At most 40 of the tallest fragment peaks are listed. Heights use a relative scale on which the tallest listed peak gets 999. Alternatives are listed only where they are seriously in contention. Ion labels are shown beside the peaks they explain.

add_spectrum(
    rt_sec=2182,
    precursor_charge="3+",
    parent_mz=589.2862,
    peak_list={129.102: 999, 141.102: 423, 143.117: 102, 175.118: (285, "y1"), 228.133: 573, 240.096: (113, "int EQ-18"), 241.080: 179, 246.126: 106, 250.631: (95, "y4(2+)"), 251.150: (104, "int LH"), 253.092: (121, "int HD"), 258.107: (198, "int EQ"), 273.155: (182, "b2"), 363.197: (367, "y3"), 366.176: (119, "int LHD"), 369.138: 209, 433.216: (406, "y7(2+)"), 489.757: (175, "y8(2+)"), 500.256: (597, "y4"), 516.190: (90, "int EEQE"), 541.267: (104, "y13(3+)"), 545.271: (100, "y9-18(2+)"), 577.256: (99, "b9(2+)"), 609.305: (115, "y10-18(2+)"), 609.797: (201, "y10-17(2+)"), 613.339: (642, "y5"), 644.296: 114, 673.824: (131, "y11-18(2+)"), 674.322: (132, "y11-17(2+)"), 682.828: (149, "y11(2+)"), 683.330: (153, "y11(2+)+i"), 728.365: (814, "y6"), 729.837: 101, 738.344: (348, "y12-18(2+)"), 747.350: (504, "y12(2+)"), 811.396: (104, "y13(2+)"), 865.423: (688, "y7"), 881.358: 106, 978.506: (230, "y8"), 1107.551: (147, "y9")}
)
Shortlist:
  (cam)-SKEEQELHDIHSTR (prob. 45%)
  SK(cam)EEQELHDIHSTR (prob. 35%)
Same sequence; the site is what is uncertain.

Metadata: Sampled organism(s): Mus musculus. The sample: genotype: wild type. Proteolytic enzyme: trypsin. The instrument was Q Exactive Plus, and the fragmentation method was HCD.